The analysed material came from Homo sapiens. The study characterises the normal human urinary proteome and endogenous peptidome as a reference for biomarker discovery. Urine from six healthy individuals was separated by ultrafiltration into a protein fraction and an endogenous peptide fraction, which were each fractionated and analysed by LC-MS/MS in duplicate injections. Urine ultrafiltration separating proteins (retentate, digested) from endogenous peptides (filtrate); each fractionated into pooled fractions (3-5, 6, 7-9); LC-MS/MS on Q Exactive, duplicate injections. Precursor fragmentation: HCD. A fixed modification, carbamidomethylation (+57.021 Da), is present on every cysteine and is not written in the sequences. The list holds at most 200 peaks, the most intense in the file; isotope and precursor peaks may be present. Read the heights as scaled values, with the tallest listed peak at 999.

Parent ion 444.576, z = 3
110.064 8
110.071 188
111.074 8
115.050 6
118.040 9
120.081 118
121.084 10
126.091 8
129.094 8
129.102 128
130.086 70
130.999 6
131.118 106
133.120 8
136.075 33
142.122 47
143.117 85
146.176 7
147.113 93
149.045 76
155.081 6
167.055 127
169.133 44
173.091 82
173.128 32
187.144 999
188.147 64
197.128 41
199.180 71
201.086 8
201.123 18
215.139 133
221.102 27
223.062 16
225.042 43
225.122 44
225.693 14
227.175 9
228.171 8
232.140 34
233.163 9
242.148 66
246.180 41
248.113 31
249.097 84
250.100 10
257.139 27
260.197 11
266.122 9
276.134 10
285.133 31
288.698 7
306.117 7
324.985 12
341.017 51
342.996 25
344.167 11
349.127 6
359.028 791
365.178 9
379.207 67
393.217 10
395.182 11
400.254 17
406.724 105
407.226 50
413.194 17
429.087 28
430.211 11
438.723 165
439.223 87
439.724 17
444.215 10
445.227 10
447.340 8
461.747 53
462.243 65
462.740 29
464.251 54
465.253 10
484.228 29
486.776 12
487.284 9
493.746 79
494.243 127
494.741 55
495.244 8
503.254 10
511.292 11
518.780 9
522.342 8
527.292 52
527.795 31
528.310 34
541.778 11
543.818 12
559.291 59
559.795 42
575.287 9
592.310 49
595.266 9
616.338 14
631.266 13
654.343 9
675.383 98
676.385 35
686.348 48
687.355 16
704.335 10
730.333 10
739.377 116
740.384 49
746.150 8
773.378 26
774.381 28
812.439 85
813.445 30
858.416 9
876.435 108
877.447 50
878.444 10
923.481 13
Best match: TLIQHFQAM(ox)VK (99%)
Calculated mass: 1330.7067 Da
Intensity explained: 59%
Bond coverage: 8 of 10
Protein: Amyloid beta precursor like protein 2 (APLP2, Q06481)
Location: 429-439
Species: Homo sapiens
Measured neutral mass: 1330.706 Da
Residues the ladder does not order: T1-L2, I3-Q4
Annotation: {"147.11": "y1", "246.18": "y2", "393.22": "y3", "464.25": "y4", "592.31": "y5", "739.38": "y6", "876.44": "y7", "438.72": "y7++", "559.29": "y9++", "215.14": "b2", "129.10": "y1-H2O", "130.09": "y1-NH3", "228.17": "y2-H2O", "400.25": "y4-CH4SO", "528.31": "y5-CH4SO", "575.29": "y5-NH3", "675.38": "y6-CH4SO", "812.44": "y7-CH4SO", "406.72": "y7-CH4SO++", "430.21": "y7-NH3++", "494.24": "y8-NH3++", "527.29": "y9-CH4SO++", "197.13": "b2-H2O", "187.14": "a2", "199.18": "int. LI-CO", "227.18": "int. LI", "242.15": "int. IQ", "257.14": "int. HF-CO", "266.12": "int. QH", "276.13": "int. FQ", "285.13": "int. HF", "379.21": "int. IQH", "413.19": "int. QHF", "484.23": "int. HFQA", "110.07": "imm H", "120.08": "imm F", "111.07": "imm H isotope", "121.08": "imm F isotope", "188.15": "a2 isotope", "407.23": "y7-CH4SO++ isotope", "439.22": "y7++ isotope", "439.72": "y7++ 2nd isotope", "465.25": "y4 isotope", "494.74": "y8-NH3++ isotope", "495.24": "y8-NH3++ 2nd isotope", "527.80": "y9-CH4SO++ isotope", "559.80": "y9++ isotope", "676.39": "y6-CH4SO isotope", "740.38": "y6 isotope", "813.45": "y7-CH4SO isotope"}